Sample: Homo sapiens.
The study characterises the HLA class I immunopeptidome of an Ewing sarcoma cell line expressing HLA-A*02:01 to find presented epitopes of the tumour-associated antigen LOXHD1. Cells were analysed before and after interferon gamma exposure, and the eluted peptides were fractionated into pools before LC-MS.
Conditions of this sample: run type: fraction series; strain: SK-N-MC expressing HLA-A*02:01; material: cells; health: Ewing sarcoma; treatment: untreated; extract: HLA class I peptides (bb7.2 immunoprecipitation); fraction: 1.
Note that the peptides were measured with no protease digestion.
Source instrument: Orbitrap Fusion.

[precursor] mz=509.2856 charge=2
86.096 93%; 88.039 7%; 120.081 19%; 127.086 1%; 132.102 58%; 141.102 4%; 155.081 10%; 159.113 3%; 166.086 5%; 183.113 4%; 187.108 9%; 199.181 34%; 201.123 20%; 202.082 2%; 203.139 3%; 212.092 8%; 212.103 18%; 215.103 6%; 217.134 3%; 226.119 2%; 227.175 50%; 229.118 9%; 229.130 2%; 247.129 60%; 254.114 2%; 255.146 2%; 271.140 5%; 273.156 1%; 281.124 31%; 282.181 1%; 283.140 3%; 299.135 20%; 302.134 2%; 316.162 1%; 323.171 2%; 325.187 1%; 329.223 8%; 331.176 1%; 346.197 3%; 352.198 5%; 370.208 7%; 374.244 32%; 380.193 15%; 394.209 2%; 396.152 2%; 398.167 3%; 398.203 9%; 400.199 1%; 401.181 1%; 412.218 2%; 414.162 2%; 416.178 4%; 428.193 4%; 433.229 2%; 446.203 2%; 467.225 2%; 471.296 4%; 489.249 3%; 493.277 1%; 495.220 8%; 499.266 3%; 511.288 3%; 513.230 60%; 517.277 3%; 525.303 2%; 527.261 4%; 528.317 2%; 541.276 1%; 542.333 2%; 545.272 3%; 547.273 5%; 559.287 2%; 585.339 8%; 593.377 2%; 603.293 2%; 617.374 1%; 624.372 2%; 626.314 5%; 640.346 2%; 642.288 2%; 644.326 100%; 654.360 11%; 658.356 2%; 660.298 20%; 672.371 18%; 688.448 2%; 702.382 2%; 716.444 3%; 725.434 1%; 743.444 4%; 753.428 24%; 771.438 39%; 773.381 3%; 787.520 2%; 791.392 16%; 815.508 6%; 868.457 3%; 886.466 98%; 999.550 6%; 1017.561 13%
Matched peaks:
- imm(L/I), 86.096
- imm(D), 88.039
- imm(F), 120.081
- PG-CO internal, 127.086
- y1, 132.102
- PG internal, 155.081
- SV-CO internal, 159.113
- SV internal, 187.108
- a2, 199.181
- GGS internal, 202.082
- PGG internal, 212.103
- VD internal, 215.103
- b2, 227.175
- y2-H2O, 229.118
- y2, 247.129
- PGGS internal, 299.135
- SVD internal, 302.134
- y3, 346.197
- b3, 374.244
- PGGSV internal, 398.203
- y4, 433.229
- b4, 471.296
- PGGSVD internal, 513.230
- b5, 528.317
- y6, 547.273
- b6, 585.339
- y7-H2O, 626.314
- y7, 644.326
- b7-H2O, 654.360
- b7, 672.371
- a8, 743.444
- b8-H2O, 753.428
- b8, 771.438
- y8-H2O, 773.381
- y8, 791.392
- b9-H2O, 868.457
- b9, 886.466
- precursor, 1017.561
ID: ILFPGGSVDL, 0.99
Mods: none
Formula: C48H76N10O14
Explained intensity: 77%
Bond coverage: 8 of 9
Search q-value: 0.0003
Observed mass: 1016.557 Da
Order not fixed by the main ion series: none